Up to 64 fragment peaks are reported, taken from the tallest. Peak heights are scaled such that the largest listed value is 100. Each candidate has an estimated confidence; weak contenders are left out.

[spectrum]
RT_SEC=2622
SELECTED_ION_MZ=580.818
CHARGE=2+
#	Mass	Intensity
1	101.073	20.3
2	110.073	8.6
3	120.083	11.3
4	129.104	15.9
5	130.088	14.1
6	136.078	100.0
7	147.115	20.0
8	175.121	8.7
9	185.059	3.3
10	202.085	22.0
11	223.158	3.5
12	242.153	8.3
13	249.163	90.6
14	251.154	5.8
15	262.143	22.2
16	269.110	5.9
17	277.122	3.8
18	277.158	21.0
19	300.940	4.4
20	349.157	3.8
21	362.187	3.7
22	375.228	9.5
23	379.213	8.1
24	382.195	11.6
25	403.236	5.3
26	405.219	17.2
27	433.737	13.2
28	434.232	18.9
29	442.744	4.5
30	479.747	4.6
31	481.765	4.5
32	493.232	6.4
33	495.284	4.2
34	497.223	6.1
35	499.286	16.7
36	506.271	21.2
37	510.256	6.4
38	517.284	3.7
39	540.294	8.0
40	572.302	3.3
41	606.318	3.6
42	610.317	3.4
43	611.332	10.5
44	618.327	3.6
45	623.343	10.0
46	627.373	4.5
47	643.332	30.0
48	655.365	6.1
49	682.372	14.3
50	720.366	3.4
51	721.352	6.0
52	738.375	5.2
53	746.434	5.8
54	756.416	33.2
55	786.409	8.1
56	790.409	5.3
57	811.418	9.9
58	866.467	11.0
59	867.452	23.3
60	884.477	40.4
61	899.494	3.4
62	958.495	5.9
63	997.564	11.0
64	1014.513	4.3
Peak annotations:
147.115: y1 +K
262.143: y2 +D
375.228: y3 +I
506.271: y4 +M
643.332: y5 +H
756.416: y6 +L
884.477: y7 +Q
442.744: y7^2
997.564: y8 +L
499.286: y8^2
277.158: b2 +YL
405.219: b3 +Q
655.365: b5 +LH
786.409: b6 +M
899.494: b7 +I
1014.513: b8 +D
129.104: y1-H2O
130.088: y1-NH3
866.467: y7-H2O
867.452: y7-NH3
433.737: y7-H2O^2
434.232: y7-NH3^2
249.163: a2
627.373: a5
572.302: p-NH3^2
223.158: int. LH-CO
242.153: int. LQ
251.154: int. LH
269.110: int. HM
379.213: int. QLH
382.195: int. LHM
495.284: int. LHMI
497.223: int. HMID
510.256: int. QLHM
101.073: imm. Q
110.073: imm. H
136.078: imm. Y
Peptide matches:
1) YLQLHMIDK - 99%
Modified residues: none
Molecular formula: C53H85N13O14S
Theoretical neutral mass: 1159.6060 Da
Backbone bonds with an ion: 8 of 8
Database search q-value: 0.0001
From protein: Glycine--tRNA ligase beta subunit (glyS, A0ABM9UZX7)
Position in protein: 665-673
Species: Leuconostoc gasicomitatum
Measured neutral mass: 1159.621 Da
Order taken from the database: none

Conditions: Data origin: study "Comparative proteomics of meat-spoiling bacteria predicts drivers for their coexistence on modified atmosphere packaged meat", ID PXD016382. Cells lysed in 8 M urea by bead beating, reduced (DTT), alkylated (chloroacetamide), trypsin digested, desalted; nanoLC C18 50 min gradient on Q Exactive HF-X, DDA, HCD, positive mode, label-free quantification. The proteins underwent trypsin digestion. The peptide ions were fragmented by HCD; the mass spectrometer was Q Exactive HF-X.